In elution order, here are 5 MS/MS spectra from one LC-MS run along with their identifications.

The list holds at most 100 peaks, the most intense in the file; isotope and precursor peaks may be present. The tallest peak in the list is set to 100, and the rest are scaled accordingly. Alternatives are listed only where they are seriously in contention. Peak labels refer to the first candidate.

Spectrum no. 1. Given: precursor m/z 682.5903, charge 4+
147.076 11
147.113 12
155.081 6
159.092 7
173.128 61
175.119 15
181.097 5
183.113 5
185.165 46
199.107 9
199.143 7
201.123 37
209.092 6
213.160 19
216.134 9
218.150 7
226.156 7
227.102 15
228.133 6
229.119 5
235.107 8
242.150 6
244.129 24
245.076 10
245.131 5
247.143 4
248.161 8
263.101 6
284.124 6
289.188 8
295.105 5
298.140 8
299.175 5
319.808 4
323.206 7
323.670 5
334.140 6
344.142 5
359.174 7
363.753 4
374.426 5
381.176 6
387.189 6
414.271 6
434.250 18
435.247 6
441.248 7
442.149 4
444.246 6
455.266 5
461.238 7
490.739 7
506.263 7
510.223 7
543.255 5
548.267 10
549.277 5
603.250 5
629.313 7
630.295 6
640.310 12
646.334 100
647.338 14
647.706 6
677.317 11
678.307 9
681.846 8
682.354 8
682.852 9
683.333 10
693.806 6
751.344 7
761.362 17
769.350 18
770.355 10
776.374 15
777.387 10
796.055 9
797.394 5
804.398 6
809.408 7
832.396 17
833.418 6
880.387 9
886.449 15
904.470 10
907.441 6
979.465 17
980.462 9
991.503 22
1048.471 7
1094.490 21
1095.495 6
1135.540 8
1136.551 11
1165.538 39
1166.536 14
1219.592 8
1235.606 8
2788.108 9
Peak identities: [(147.113, "y1 +K"), (218.150, "y2 +A"), (289.188, "y3 +A"), (461.238, "y5 +GD"), (548.267, "y6 +S"), (677.317, "y7 +E"), (776.374, "y8 +V"), (904.470, "y9 +K"), (991.503, "y10 +S"), (809.408, "y16(2+)"), (796.055, "y23(3+)"), (213.160, "b2 +IV"), (201.123, "y2-17"), (387.189, "y4-17"), (886.449, "y9-18"), (1136.551, "y22-17(2+)"), (185.165, "a2"), (298.140, "int(PEA)"), (323.206, "int(PPK)"), (414.271, "int(VSKV)"), (444.246, "int(EVSK)"), (640.310, "int(PPKAMD)")]
Best hit: IVEPPKAMDEPEATEVSKVESGDAAK
How sure: 0.90
Theoretical neutral mass: 2726.3320 Da; Bond coverage: 12 of 25; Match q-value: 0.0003; From protein: Cruciform DNA-recognizing protein 1 (MMYC01_205789, A0A175W4E6); Protein positions: 577-602; Precursor neutral mass: 2726.332 Da

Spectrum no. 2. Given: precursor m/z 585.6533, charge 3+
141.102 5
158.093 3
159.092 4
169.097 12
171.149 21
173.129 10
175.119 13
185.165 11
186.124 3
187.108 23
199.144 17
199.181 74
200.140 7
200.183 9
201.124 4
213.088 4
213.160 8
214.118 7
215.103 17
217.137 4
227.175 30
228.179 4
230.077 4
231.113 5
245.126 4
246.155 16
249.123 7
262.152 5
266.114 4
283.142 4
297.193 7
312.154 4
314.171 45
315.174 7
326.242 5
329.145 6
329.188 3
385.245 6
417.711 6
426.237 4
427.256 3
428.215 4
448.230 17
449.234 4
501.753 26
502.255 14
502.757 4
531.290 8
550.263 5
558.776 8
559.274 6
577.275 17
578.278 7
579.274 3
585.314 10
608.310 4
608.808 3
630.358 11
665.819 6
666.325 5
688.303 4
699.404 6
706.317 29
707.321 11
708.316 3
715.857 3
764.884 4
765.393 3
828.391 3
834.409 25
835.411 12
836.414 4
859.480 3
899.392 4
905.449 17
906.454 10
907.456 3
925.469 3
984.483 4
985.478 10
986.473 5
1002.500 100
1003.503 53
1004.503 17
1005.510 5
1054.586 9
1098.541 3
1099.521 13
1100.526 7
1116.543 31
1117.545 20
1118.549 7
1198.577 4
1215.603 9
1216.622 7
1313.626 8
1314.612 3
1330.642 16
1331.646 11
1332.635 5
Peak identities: [(175.119, "y1 +R"), (262.152, "y2 +S"), (448.230, "y3 +W"), (577.275, "y4 +E"), (706.317, "y5 +E"), (834.409, "y6 +K"), (417.711, "y6(2+)"), (905.449, "y7 +A"), (1002.500, "y8 +P"), (501.753, "y8(2+)"), (1116.543, "y9 +N"), (558.776, "y9(2+)"), (1215.603, "y10 +V"), (608.310, "y10(2+)"), (1330.642, "y11 +D"), (665.819, "y11(2+)"), (764.884, "y13(2+) +VV"), (227.175, "b2 +II"), (326.242, "b3 +V"), (158.093, "y1-17"), (245.126, "y2-17"), (688.303, "y5-18"), (984.483, "y8-18"), (985.478, "y8-17"), (1098.541, "y9-18"), (1099.521, "y9-17"), (550.263, "y9-17(2+)"), (1198.577, "y10-17"), (1313.626, "y11-17"), (199.181, "a2"), (141.102, "int(PA-28)"), (169.097, "int(PA)"), (171.149, "int(VV-28)"), (185.165, "int(IV-28)"), (186.124, "int(VN-28)"), (187.108, "int(VD-28)"), (199.144, "int(VV)"), (200.140, "int(AK)"), (213.160, "int(IV)"), (214.118, "int(VN)"), (215.103, "int(VD)"), (283.142, "int(NPA)"), (297.193, "int(PAK)"), (314.171, "int(VVD)"), (329.145, "int(DVN)"), (426.237, "int(PAKE)"), (427.256, "int(IVVD)"), (428.215, "int(VDVN)"), (159.092, "imm(W)"), (200.183, "a2 isotope"), (228.179, "b2 isotope"), (315.174, "int(VVD) isotope"), (449.234, "y3 isotope"), (502.255, "y8(2+) isotope"), (502.757, "y8(2+) 2nd isotope"), (559.274, "y9(2+) isotope"), (578.278, "y4 isotope"), (608.808, "y10(2+) isotope"), (666.325, "y11(2+) isotope"), (707.321, "y5 isotope"), (835.411, "y6 isotope"), (836.414, "y6 2nd isotope"), (906.454, "y7 isotope"), (907.456, "y7 2nd isotope"), (986.473, "y8-17 isotope"), (1003.503, "y8 isotope"), (1004.503, "y8 2nd isotope"), (1005.510, "y8 3rd isotope"), (1100.526, "y9-17 isotope"), (1117.545, "y9 isotope"), (1118.549, "y9 2nd isotope"), (1331.646, "y11 isotope")]
Best hit: IIVVDVNPAKEEWSR
How sure: 0.99
Theoretical neutral mass: 1753.9363 Da; Bond coverage: 13 of 14; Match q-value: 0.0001; From protein: S-(hydroxymethyl)glutathione dehydrogenase (MMYC01_209401, A0A175VQG6); Protein positions: 222-236; Precursor neutral mass: 1753.938 Da

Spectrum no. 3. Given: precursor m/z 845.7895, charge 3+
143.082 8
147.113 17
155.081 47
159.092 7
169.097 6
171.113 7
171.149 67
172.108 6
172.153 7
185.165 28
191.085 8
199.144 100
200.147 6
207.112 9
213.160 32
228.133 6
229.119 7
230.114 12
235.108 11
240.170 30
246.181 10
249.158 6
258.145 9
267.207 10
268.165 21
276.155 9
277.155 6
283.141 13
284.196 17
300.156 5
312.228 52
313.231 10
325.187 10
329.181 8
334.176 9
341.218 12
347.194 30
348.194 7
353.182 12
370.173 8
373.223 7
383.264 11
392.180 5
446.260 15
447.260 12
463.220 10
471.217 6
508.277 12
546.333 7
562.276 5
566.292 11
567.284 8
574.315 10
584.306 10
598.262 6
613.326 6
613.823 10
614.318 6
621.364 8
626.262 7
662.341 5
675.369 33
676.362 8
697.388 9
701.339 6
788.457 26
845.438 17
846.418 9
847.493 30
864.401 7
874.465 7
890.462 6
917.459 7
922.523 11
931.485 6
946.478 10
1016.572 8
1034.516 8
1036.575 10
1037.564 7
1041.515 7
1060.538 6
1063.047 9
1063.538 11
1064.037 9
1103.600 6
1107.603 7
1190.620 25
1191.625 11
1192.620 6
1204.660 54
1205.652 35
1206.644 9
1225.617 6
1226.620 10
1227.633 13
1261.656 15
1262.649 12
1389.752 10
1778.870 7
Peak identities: [(147.113, "y1 +K"), (276.155, "y2 +E"), (347.194, "y3 +A"), (446.260, "y4 +V"), (574.315, "y5 +Q"), (675.369, "y6 +T"), (788.457, "y7 +L"), (1016.572, "y9 +EV"), (1103.600, "y10 +S"), (1190.620, "y11 +S"), (1261.656, "y12 +A"), (1389.752, "y13 +K"), (1063.047, "y20(2+)"), (199.144, "b2 +VV"), (312.228, "b3 +L"), (874.465, "b17(2+)"), (258.145, "y2-18"), (329.181, "y3-18"), (171.149, "a2"), (284.196, "int(LVA)"), (300.156, "int(LDA)"), (334.176, "int(VAY)"), (348.194, "int(AYL)"), (383.264, "int(VLVA)"), (392.180, "int(YLD)"), (447.260, "int(LVAY)"), (463.220, "int(AYLD)"), (172.153, "a2 isotope"), (200.147, "b2 isotope"), (313.231, "b3 isotope"), (1191.625, "y11 isotope"), (1192.620, "y11 2nd isotope"), (1262.649, "y12 isotope")]
Best hit: VVLVAYLDASDKASSEVLTQVAEK
How sure: 0.99
Theoretical neutral mass: 2534.3479 Da; Bond coverage: 15 of 23; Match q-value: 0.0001; From protein: Protein disulfide-isomerase (MMYC01_208773, A0A175VSH5); Protein positions: 147-170; Precursor neutral mass: 2534.347 Da
Further peaks fit a co-eluting peptide: SMPGIPANSTLIFDVK (2+, m/z 845.45): y2 246.181, y4 508.277, y5 621.364, y8 922.523, y10 1107.603, y11 1204.660

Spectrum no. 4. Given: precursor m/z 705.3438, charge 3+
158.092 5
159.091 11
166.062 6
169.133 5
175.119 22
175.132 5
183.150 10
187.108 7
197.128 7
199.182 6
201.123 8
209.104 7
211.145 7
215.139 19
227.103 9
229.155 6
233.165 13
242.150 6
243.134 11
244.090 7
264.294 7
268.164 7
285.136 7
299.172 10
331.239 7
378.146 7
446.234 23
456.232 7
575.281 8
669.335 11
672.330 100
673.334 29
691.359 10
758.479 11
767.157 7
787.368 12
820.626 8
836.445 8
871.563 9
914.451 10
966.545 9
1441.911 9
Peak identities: [(175.119, "y1 +R"), (446.234, "y4 +AAE"), (575.281, "y5 +E"), (672.330, "y6 +P"), (787.368, "y7 +D"), (243.134, "b2 +IE"), (669.335, "b6"), (966.545, "b9 +ALL"), (158.092, "y1-17"), (215.139, "a2"), (209.104, "int(HA)"), (227.103, "int(PE)"), (285.136, "int(FH)"), (673.334, "y6 isotope")]
Best hit: IEAAFHALLEMTDPEAAER
How sure: 0.90
Theoretical neutral mass: 2113.0150 Da; Bond coverage: 8 of 18; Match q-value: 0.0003; From protein: CUE domain-containing protein 5 (MMYC01_205405, A0A175W3R9); Protein positions: 104-122; Precursor neutral mass: 2113.010 Da

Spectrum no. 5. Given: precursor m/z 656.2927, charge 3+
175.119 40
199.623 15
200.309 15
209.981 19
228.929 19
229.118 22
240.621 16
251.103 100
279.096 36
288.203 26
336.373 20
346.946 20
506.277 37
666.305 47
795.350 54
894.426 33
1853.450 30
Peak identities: [(175.119, "y1 +R"), (506.277, "y4 +TVM"), (666.305, "y5 +C[Carbamidomethyl]"), (795.350, "y6 +E"), (894.426, "y7 +V"), (279.096, "b2 +DY"), (251.103, "a2"), (229.118, "int(EV)")]
Best hit: DYFSQFGEVVEC[Carbamidomethyl]TVMR
How sure: 0.90
Theoretical neutral mass: 1965.8601 Da; Bond coverage: 6 of 15; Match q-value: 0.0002; From protein: Nuclear polyadenylated RNA-binding protein 4 (MMYC01_202230, A0A175WAB9); Protein positions: 137-152; Precursor neutral mass: 1965.856 Da

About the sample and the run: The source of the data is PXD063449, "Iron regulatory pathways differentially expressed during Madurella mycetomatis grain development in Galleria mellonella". Organism(s): Madurella mycetomatis. Sample conditions: strain: MM55; material: mycelia; treatment: iron limitation; time: 7 days; medium: iron-deplete yeast nitrogen base with glucose and glutamine, pH 6.5; extract: SDS lysate, FASP tryptic digest. Digestion protease: trypsin. How were the spectra acquired? On Q Exactive, using HCD.